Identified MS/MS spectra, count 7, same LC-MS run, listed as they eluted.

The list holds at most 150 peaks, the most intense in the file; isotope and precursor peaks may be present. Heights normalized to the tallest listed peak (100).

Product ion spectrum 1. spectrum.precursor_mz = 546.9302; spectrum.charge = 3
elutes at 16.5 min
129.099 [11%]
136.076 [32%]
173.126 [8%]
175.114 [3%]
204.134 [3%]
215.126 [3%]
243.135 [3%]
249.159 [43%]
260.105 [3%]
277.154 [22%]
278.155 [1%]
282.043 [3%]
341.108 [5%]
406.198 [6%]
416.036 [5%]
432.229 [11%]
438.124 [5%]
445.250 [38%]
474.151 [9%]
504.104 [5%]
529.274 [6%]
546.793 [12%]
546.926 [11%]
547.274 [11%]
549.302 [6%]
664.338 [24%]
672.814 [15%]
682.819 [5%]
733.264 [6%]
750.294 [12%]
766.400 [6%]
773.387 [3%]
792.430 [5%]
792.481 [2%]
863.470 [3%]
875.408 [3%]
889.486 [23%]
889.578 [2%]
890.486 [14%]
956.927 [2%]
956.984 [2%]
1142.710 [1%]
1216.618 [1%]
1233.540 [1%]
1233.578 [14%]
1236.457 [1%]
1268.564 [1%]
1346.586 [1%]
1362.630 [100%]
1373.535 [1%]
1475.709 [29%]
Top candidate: YIENDDPKDFNLR 99%
Theoretical neutral mass: 1637.7686 Da | Backbone bonds with an ion: 6 of 12
Explained peaks:
- y11, 1362.630
- a2, 249.159
- y7 2+, 445.250
- imm. Y, 136.076
- y12, 1475.709
- y5, 664.338
- y7, 889.486
- b2, 277.154
- y11-H2O 2+, 672.814
- y10, 1233.578
- y7 13C, 890.486
- b6, 750.294
- prec 3+, 546.926
- b3, 406.198
- b6-NH3, 733.264
- y6, 792.430
- int IE, 243.135
- b2 13C, 278.155

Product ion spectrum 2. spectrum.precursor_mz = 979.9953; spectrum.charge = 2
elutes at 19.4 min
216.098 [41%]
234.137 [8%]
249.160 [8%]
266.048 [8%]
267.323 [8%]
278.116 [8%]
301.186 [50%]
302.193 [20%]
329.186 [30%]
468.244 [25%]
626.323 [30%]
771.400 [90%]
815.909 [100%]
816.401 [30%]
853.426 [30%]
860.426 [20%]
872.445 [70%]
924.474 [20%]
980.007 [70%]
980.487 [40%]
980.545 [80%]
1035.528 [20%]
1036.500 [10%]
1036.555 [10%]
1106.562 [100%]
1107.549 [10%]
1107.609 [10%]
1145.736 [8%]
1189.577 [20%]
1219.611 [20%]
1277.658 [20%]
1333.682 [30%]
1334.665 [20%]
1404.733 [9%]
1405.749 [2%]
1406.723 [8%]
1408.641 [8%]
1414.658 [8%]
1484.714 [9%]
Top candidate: GSAIPEAGGLAYTPAAQGEAK 90%
Theoretical neutral mass: 1957.9745 Da | Backbone bonds with an ion: 9 of 20
Explained peaks:
- y17 2+, 815.909
- y11, 1106.562
- y8, 771.400
- y9, 872.445
- a4, 301.186
- b3, 216.098
- b4, 329.186
- b7, 626.323
- b10, 853.426
- y14, 1333.682
- a4 13C, 302.193
- b11, 924.474
- y10, 1035.528
- y12, 1219.611
- y15, 1404.733

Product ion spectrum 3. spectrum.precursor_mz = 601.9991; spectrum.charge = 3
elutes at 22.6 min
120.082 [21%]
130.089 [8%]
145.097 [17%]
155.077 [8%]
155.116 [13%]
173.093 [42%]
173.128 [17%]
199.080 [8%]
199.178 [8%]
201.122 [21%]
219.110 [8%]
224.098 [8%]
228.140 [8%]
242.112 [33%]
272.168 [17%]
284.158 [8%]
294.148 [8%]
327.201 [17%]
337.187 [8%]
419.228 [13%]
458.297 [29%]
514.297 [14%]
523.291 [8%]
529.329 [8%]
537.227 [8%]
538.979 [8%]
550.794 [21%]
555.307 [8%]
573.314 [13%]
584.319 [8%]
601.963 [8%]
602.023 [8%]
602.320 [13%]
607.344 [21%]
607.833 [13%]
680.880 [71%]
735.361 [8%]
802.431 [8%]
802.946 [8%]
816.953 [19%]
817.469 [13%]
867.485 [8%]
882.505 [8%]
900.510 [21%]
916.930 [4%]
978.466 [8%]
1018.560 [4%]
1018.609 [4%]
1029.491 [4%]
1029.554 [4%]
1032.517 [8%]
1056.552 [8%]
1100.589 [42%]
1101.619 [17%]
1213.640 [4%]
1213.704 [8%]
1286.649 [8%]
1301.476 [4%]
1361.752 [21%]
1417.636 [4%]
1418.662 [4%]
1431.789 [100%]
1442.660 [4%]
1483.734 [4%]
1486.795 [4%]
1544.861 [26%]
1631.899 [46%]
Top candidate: ATSLAFIAEGEGKAPTLK 99%
Theoretical neutral mass: 1802.9778 Da | Backbone bonds with an ion: 10 of 17
Explained peaks:
- y14, 1431.789
- y13 2+, 680.880
- y16, 1631.899
- y11, 1100.589
- b2, 173.093
- b3-H2O, 242.112
- y4, 458.297
- y15, 1544.861
- imm. F, 120.082
- int SL, 201.122
- y11 2+, 550.794
- y12 2+, 607.344
- y9, 900.510
- a2, 145.097
- int SL-CO, 173.128
- b6-H2O, 573.314
- int SLAF, 419.228
- y1-NH3, 130.089
- y5, 529.329
- y9-H2O, 882.505
- y10, 1029.554

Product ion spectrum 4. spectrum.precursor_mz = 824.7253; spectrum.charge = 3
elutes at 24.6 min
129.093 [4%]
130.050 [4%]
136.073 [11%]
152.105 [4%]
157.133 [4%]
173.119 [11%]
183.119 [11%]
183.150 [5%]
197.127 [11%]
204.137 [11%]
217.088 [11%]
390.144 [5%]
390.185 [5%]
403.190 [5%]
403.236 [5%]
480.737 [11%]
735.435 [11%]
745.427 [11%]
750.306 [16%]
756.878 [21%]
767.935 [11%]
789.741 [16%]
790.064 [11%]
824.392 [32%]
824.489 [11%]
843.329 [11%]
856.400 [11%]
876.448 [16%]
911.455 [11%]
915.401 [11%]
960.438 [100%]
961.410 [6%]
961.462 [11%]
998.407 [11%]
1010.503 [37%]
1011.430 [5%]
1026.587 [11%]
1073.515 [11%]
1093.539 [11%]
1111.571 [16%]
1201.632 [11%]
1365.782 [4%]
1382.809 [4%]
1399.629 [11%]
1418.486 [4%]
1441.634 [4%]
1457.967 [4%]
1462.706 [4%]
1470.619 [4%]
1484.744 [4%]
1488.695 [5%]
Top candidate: SQLC(cam)HTLAVTC(cam)QLPIDMGGGEGK 90%
Theoretical neutral mass: 2471.1607 Da | Backbone bonds with an ion: 7 of 22
Explained peaks:
- y10, 960.438
- b9, 1010.503
- b13 2+, 756.878
- y8, 750.306
- b10, 1111.571
- y2, 204.137
- b8, 911.455
- y11, 1073.515
- b10-H2O, 1093.539
- b12, 1399.629
- int TC(cam)Q, 390.144

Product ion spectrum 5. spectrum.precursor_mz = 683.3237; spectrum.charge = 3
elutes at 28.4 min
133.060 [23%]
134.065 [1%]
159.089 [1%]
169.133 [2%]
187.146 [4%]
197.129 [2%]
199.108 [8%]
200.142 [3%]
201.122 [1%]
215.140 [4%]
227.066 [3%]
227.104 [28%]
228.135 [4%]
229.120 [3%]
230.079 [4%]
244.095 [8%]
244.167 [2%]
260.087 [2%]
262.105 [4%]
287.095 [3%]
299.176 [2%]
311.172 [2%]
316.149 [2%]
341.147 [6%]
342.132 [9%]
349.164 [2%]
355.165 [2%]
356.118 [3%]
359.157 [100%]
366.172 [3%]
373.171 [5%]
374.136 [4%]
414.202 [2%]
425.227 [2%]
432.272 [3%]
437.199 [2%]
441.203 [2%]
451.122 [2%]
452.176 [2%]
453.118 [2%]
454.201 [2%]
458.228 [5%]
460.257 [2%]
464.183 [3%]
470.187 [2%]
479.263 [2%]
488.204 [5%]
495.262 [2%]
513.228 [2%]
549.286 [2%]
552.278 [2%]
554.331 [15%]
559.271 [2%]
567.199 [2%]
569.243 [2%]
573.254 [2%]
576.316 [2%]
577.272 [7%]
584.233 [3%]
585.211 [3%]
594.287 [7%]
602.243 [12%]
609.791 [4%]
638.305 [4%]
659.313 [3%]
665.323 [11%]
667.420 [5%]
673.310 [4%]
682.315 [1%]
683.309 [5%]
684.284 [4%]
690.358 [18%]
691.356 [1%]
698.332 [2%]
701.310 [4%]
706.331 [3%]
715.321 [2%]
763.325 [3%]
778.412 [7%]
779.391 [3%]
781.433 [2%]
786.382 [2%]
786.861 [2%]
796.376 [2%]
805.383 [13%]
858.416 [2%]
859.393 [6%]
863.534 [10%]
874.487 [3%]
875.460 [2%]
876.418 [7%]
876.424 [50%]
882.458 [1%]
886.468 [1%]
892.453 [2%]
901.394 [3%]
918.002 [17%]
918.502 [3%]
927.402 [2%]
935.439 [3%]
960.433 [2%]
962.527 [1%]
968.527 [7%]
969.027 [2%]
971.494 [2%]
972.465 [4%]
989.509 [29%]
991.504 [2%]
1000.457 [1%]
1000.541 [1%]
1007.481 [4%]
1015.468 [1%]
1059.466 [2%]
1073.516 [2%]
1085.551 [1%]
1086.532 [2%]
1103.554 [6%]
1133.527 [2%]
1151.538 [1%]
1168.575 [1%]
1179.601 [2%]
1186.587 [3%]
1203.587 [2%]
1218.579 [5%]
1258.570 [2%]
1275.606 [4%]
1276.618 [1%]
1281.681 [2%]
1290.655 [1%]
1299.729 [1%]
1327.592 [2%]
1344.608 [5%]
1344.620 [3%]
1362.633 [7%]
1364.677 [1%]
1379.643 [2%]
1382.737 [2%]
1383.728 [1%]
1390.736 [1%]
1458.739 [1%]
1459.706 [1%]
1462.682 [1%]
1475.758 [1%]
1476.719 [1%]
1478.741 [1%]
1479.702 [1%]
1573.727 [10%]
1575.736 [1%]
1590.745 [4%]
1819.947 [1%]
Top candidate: NPHDIIDAINDGSIDVPEN 99%
Theoretical neutral mass: 2046.9494 Da | Backbone bonds with an ion: 16 of 18
Explained peaks:
- y3, 359.157
- b9, 989.509
- int PE, 227.104
- y1, 133.060
- b6, 690.358
- b7, 805.383
- b15-NH3, 1573.727
- y3-NH3, 342.132
- y2-H2O, 244.095
- int PE-CO, 199.108
- b5, 577.272
- b13, 1362.633
- b8, 876.418
- b10, 1103.554
- y3-H2O, 341.147
- b8-NH3, 859.393
- int DGSI, 373.171
- b11, 1218.579
- y4, 458.228
- b15, 1590.745
- y2, 262.105
- int ND, 230.079
- b11 2+, 609.791
- int IN, 228.135
- b12 2+, 638.305
- b13-NH3 2+, 673.310
- b12, 1275.606
- b13-H2O, 1344.620
- int IN-CO, 200.142
- b4, 464.183
- int DI, 229.120
- int HDII, 479.263
- y4-NH3, 441.203
- y5, 573.254
- b15-H2O 2+, 786.861
- b9-H2O, 971.494
- b10 2+, 552.278
- int DGS, 260.087
- int PHDII, 576.316
- int DAIN, 414.202
- b9 2+, 495.262
- b12-NH3, 1258.570
- int VP, 197.129
- b3, 349.164
- b10-NH3, 1086.532
- y9-H2O, 927.402
- y10, 1059.466
- int VP-CO, 169.133
- int SID, 316.149
- b5-H2O, 559.271
- b8-H2O, 858.416
- b10-H2O, 1085.551
- b12 13C, 1276.618
- y1 13C, 134.065
- b6 13C, 691.356

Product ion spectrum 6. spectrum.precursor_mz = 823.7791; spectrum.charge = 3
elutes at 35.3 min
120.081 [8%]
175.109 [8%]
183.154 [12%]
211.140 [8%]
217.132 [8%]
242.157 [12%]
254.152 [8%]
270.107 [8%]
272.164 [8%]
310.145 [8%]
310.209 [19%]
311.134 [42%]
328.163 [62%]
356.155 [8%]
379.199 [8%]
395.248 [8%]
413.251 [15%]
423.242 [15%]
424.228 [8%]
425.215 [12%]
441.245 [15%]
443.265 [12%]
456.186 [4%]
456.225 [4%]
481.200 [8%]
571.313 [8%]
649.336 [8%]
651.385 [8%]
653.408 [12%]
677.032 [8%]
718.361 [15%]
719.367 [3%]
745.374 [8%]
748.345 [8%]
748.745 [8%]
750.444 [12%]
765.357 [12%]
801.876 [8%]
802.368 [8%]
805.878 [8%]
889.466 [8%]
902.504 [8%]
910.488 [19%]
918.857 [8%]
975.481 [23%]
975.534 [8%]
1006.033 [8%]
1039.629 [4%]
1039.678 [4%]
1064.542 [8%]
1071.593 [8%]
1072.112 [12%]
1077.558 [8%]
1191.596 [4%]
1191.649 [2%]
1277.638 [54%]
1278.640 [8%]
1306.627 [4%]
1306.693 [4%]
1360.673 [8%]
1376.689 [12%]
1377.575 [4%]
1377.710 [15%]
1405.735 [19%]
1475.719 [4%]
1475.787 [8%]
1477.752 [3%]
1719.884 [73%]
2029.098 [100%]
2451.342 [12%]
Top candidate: QAQIPIVPFVVSNTSGIFHASTR 90%
Theoretical neutral mass: 2468.3176 Da | Backbone bonds with an ion: 8 of 22
Explained peaks:
- y19, 2029.098
- y16, 1719.884
- b3, 328.163
- y12, 1277.638
- b3-NH3, 311.134
- a4, 413.251
- b4-H2O, 423.242
- b4, 441.245
- y6, 718.361
- int VPFV, 443.265
- int PIVPFV, 653.408
- b7, 750.444
- y13, 1376.689
- imm. F, 120.081
- b3-H2O, 310.145
- b4-NH3, 424.228
- b6, 651.385
- y19-H2O 2+, 1006.033
- y20 2+, 1071.593
- y12 13C, 1278.640
- y14, 1475.787
- y6 13C, 719.367

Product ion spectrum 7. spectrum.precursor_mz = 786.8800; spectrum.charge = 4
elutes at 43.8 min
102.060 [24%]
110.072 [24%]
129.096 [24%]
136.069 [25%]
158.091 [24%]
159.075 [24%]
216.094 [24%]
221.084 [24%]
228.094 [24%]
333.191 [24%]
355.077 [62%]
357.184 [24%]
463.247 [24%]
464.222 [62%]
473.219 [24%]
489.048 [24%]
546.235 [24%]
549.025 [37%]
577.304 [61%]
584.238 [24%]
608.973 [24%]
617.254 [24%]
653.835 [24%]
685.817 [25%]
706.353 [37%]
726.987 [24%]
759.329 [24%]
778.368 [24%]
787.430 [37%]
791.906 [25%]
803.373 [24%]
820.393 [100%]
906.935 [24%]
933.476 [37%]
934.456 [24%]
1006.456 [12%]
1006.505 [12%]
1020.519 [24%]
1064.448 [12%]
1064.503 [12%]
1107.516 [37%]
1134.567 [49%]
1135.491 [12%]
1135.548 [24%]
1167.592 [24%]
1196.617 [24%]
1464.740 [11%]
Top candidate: (ac)-MDKEAFEKLSLEFSNAQNSLNELMSAR 90%
Theoretical neutral mass: 3143.4904 Da | Backbone bonds with an ion: 9 of 26
Explained peaks:
- y7, 820.393
- y4, 464.222
- y5, 577.304
- b9, 1134.567
- y6, 706.353
- y8, 933.476
- y1-NH3, 158.091
- y3, 333.191
- b5, 617.254
- y7-NH3, 803.373
- y9, 1020.519

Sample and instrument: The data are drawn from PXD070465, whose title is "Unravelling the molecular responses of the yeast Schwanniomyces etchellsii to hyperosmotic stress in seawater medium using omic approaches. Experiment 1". Sample details: organism: Schwanniomyces etchellsii; strain: CECT 11406; material: yeast cells. The digest was prepared with trypsin. The mass spectrometer was TripleTOF 6600+.